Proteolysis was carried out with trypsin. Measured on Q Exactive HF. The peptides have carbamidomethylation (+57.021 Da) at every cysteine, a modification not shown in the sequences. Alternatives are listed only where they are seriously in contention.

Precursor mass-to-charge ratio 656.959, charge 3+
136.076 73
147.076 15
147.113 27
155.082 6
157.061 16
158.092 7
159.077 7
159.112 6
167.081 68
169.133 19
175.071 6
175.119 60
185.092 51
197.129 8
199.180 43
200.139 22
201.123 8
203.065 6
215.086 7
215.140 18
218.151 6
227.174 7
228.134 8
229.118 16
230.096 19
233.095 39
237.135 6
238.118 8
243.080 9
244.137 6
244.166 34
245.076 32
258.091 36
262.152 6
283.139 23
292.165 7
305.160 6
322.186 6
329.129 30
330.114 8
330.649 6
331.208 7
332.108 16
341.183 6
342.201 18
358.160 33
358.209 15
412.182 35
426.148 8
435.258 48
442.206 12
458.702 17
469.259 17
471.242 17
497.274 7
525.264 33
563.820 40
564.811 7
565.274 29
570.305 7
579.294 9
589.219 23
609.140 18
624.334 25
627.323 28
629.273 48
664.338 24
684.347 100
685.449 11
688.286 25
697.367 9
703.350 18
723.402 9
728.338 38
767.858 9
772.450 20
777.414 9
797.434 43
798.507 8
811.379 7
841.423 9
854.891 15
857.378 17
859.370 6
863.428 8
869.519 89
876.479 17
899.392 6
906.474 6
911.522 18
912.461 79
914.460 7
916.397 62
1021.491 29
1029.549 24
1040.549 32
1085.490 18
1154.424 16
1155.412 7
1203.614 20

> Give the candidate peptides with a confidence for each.
EMSSSDEYKDLGGTFFR
P(correct): 99%
Runners-up: none

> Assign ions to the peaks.
imm Y (136.076); y1-NH3 (158.092); y1 (175.119); internal LGG (228.134); a2 (233.095); b2-H2O (243.080); y2-NH3 (305.160); y2 (322.186); b3-H2O (330.114); internal SDE (332.108); y3 (469.259); y4 (570.305); y5 (627.323); y6 (684.347); y13++ (767.858); y7 (797.434); y14++ (811.379); y15++ (854.891); y8 (912.461); y9 (1040.549); b10-H2O (1154.424); b10-NH3 (1155.412); y10 (1203.614)

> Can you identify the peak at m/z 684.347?
m/z 684.347 = y6; the last 6 residues (GGTFFR), charge 1+.

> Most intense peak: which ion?
For m/z 684.347, the assignment is y6: the last 6 residues (GGTFFR), charge 1+.

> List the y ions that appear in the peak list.
y1, y2, y3, y4, y5, y6, y7, y8, y9, y10, y13, y14 and y15.

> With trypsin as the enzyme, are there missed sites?
Uncut after K9; total 1.